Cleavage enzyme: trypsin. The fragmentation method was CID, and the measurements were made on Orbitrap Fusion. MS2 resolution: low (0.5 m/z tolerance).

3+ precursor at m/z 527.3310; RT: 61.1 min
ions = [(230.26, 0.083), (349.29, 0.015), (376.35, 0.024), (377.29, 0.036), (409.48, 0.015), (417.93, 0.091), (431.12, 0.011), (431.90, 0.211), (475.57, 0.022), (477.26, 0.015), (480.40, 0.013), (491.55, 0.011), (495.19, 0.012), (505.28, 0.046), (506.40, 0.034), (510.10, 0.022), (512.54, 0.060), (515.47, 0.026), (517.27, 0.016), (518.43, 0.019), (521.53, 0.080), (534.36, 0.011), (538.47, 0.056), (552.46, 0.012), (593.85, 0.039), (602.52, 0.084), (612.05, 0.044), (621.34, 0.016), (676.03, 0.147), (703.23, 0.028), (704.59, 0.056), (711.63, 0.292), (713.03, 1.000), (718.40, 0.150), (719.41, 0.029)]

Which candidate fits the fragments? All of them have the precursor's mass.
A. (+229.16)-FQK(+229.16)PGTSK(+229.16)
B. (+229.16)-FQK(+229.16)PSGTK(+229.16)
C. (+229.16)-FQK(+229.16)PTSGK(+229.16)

Answer: B

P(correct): 99%
Fragment annotation: 376.35 (y1); 718.40 (y5); 538.47 (y6^2+); 602.52 (y7^2+); 377.29 (b1); 505.28 (b2); 431.90 (b3^2+); 521.53 (parent-H2O^3+); 719.41 (y5 isotope)